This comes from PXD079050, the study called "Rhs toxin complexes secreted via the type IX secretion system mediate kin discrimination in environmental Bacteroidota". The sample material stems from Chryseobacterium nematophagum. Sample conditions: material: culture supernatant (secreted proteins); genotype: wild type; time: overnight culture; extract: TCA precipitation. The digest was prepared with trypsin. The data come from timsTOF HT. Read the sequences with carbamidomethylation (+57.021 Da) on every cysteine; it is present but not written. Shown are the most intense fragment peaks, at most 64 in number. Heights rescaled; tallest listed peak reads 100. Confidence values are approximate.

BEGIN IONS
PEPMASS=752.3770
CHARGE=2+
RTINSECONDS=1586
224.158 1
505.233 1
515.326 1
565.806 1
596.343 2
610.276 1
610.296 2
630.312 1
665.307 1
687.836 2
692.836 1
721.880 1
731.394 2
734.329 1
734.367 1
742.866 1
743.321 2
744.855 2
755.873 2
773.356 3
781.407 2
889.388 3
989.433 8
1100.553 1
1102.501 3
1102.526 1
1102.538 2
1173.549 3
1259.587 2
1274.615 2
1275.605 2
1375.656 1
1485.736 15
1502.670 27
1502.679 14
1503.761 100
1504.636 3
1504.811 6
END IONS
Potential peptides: {"KTTAITDYAYNSR": 0.90}
PTMs: none; Elemental formula: C65H102N18O23; Theoretical neutral mass: 1502.7365 Da; Error: +1.9 ppm; Bond coverage: 8 of 12
Matched peaks: y8 (989.433), y10 (1173.549), y6 (773.356), b7 (731.394), y5 (610.296), y11 (1274.615), y12 (1375.656), b5 (515.326), b12²⁺ (665.307), y9 (1102.526)